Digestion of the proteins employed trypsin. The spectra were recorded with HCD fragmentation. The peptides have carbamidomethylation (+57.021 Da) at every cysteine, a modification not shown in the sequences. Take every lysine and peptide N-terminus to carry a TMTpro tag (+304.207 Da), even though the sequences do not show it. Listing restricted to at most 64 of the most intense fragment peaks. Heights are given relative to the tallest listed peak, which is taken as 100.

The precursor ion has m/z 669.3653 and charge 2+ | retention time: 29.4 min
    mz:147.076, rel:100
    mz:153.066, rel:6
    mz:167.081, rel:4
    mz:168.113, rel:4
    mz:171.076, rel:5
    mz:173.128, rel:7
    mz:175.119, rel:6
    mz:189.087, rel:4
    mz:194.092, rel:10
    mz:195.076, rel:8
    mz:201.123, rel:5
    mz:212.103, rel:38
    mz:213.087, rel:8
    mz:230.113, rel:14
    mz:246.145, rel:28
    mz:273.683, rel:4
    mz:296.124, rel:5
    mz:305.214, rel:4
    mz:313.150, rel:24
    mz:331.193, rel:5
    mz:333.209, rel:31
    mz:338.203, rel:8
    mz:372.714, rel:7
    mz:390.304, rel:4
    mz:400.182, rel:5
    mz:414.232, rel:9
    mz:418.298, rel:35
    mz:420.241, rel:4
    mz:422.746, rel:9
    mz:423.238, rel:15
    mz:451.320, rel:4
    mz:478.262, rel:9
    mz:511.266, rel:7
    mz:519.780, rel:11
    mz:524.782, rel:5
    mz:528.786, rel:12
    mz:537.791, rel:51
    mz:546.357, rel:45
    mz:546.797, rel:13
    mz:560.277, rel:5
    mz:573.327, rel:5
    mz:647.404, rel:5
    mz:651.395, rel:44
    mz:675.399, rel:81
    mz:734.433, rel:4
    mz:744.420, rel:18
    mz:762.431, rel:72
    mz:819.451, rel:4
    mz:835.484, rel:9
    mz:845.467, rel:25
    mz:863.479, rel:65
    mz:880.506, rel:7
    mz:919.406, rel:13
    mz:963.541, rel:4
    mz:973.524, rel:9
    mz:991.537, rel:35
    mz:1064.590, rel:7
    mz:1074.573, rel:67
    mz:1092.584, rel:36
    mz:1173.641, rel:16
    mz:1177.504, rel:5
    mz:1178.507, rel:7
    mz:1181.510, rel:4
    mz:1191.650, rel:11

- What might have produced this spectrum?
  1) LQESTQTVQ	99%

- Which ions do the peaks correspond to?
  y1 at 147.076, int ST-H2O at 171.076, int TV-CO at 173.128, int ST at 189.087, int TV at 201.123, int TQ-H2O at 212.103, int TQ at 230.113, y2 at 246.145, tag ion at 305.214, a1 at 390.304, b1 at 418.298, b2 at 546.357, a3 at 647.404, b3 at 675.399, a4 at 734.433, b4-H2O at 744.420, b4 at 762.431, a5 at 835.484, b5-H2O at 845.467, b5 at 863.479, a6 at 963.541, b6-H2O at 973.524, b6 at 991.537, a7 at 1064.590, b7-H2O at 1074.573, b7 at 1092.584, b8-H2O at 1173.641, b8 at 1191.650

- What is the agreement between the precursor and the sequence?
  Expected m/z 669.3652; deviation +0.1 ppm.

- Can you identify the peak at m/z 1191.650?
  m/z 1191.650 is b8: the first 8 residues (LQESTQTV), charge 1+.

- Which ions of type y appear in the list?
  y1 and y2.